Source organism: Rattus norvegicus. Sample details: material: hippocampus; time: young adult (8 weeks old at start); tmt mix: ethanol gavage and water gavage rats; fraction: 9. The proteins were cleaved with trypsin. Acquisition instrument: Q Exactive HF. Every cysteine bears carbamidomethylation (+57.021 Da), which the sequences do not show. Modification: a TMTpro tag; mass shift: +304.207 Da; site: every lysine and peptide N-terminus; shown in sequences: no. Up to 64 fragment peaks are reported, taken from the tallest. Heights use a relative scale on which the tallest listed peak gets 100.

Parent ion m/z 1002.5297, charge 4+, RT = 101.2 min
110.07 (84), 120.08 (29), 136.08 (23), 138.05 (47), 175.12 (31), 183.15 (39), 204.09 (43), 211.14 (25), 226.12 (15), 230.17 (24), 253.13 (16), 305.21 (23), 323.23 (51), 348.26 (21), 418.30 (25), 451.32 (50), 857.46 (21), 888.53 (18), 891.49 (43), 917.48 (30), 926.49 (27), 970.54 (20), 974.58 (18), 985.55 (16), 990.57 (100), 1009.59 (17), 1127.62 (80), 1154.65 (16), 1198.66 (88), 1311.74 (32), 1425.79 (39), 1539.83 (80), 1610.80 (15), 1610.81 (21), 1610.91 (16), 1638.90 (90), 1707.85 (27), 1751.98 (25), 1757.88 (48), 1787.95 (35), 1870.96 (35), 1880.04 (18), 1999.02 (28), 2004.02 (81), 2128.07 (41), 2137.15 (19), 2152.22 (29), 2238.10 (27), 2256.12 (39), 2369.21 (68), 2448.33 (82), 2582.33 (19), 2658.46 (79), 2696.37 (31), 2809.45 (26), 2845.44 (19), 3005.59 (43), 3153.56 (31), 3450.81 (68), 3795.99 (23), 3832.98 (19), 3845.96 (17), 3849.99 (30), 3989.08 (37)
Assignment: LELCAVHALNNVLQEQLFSQEAADEICKR (99%)
Modified residues: only the fixed ones; Calculated mass: 4006.0902 Da; Precursor mass error: -0.1 ppm; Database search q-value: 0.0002
Fragment assignments: imm(H) at 110.07 | imm(F) at 120.08 | y1 at 175.12 | cleaved tag at 305.21 | b1 at 418.30 | b5 at 891.49 | b6 at 990.57 | y5 at 1009.59 | b7 at 1127.62 | b8 at 1198.66 | b9 at 1311.74 | b10 at 1425.79 | b11 at 1539.83 | y11 at 1610.81 | b12 at 1638.90 | b13 at 1751.98 | y12 at 1757.88 | y13 at 1870.96 | b14 at 1880.04 | y14 at 1999.02 | y15 at 2128.07 | b16 at 2137.15 | y16-H2O at 2238.10 | y16 at 2256.12 | y17 at 2369.21 | y19 at 2582.33 | y20 at 2696.37 | y21 at 2809.45 | b28 at 3832.98